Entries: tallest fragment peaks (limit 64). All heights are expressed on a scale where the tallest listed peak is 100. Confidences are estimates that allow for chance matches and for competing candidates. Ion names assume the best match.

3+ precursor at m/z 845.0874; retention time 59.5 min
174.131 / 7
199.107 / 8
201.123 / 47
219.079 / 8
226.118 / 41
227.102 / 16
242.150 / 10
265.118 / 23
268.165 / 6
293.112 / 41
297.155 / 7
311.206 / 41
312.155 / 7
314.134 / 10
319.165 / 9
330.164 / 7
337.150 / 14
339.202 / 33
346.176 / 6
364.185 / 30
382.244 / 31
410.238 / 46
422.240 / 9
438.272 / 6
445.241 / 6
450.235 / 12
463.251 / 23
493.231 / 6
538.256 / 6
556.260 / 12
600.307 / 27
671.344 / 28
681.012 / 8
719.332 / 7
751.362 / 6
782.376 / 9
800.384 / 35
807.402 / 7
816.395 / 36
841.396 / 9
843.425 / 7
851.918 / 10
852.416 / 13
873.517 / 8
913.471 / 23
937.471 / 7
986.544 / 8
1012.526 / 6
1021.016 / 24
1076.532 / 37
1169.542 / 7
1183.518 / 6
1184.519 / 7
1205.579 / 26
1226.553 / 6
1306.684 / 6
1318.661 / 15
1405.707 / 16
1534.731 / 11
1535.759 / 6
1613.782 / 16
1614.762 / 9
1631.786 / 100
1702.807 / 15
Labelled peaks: 463.251: y5; 600.307: y6 +H; 671.344: y7 +A; 800.384: y8 +E; 913.471: y9 +I; 1076.532: y10 +Y; 1205.579: y11 +E; 1318.661: y12 +L; 1405.707: y13 +S; 1534.731: y14 +E; 1631.786: y15 +P; 816.395: y15^2; 1702.807: y16 +A; 851.918: y16^2; 1021.016: y20^2; 201.123: b2 +SL; 364.185: b3 +Y; 493.231: b4 +E; 445.241: y5-H2O; 782.376: y8-H2O; 1613.782: y15-H2O; 1614.762: y15-NH3; 346.176: b3-H2O; 199.107: internal EP-CO; 226.118: internal PAG; 227.102: internal EP; 242.150: internal AGL; 265.118: internal YE-CO; 293.112: internal YE; 312.155: internal ESL-H2O; 314.134: internal PES; 330.164: internal ESL; 339.202: internal PAGL; 410.238: internal PAGLA; 556.260: internal PESLE; 852.416: y16^2 iso1
Likeliest peptide: SLYEPAGLAPESLEYIEAHGTGTK
Confidence: secure
Modified residues: none | Monoisotopic mass: 2532.2384 Da | Mass error: +0.8 ppm | Precursor neutral mass: 2532.240 Da

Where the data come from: The sample was obtained from Canis lupus familiaris. Sample conditions: strain: MDCK; material: cells; genotype: FLAG-tagged ASK1 stable expression with tetracycline-inducible Scrib shRNA; extract: biotin switch, anti-FLAG immunoprecipitation of ASK1, trypsin digest. Digested with trypsin. The data come from Q Exactive.